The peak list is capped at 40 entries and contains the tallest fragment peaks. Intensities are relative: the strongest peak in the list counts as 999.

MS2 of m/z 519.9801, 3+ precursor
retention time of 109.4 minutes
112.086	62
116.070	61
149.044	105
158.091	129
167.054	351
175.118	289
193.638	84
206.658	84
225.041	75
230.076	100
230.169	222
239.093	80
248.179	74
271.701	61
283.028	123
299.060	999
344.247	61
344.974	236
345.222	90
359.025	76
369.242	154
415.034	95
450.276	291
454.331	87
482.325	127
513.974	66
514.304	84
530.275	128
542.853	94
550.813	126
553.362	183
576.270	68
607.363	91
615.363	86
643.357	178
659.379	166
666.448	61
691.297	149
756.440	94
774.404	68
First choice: (tmt)-RIALTDNSLVAR (0.99)
Chemical formula: C64[13C]4H121N20[15N]O20
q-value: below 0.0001
Labelled peaks: 175.118 = y1; 345.222 = y3; 659.379 = y6; 774.404 = y7; 193.638 = b1²⁺; 450.276 = b6²⁺; 550.813 = b8²⁺; 158.091 = y1-NH3; 482.325 = b2-NH3; 553.362 = b3-NH3; 666.448 = b4-NH3; 513.974 = prec-H2O³⁺; 514.304 = prec-NH3³⁺; 112.086 = immonium R-NH3; 230.169 = cleaved tag

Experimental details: The study's record names Mus musculus and Rattus norvegicus. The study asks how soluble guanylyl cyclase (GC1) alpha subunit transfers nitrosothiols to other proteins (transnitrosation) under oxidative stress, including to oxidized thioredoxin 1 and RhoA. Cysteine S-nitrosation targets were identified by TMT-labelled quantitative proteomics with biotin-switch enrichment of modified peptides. Proteolytic enzyme: trypsin. Source instrument: Q Exactive HF.